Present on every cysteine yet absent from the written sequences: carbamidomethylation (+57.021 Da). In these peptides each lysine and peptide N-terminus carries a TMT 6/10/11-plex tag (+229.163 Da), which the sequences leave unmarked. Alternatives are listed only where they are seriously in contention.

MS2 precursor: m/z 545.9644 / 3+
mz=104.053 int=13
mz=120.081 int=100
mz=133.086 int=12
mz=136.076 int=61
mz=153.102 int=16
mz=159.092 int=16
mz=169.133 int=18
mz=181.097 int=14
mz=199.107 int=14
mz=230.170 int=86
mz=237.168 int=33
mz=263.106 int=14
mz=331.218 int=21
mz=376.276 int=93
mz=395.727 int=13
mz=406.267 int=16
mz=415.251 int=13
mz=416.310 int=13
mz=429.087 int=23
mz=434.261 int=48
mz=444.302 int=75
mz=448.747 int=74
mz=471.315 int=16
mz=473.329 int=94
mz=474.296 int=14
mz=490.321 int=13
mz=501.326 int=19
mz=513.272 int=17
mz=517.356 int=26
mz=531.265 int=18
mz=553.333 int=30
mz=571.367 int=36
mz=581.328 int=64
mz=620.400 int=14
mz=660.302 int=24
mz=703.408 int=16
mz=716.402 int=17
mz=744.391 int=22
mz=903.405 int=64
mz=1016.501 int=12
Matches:
* EGDEWGIFPK, probability 0.99
PTMs: only the fixed ones; Monoisotopic mass: 1634.8710 Da; Error: +0.2 ppm; Explained intensity: 44%; Order not shown by the fragments: E1-D3, W5-G6
Peak labels: imm F (120.08); imm W (159.09); whole tag (230.17); y2^2+ (237.17); a1 (331.22); y1 (376.28); y2 (473.33); b3 (531.27); y3 (620.40); b4 (660.30); b6 (903.41); b7 (1016.50)

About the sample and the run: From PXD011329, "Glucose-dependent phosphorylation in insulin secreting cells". Sample from Rattus norvegicus. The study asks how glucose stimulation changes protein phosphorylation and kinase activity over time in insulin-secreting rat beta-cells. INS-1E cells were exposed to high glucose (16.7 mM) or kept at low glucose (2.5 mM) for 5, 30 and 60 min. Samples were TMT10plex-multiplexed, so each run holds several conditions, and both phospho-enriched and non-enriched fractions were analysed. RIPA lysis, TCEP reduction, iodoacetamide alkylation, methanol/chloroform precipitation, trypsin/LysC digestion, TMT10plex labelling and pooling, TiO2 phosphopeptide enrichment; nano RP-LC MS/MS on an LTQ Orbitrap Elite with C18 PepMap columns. Experimental condition: strain: INS-1E; material: cell lysate; medium: Krebs-Ringer bicarbonate HEPES buffer; multiplexed conditions: high glucose 16.7 mM and low glucose 2.5 mM at 5, 30 and 60 min. The digestion used trypsin. Note that the instrument was LTQ Orbitrap Elite.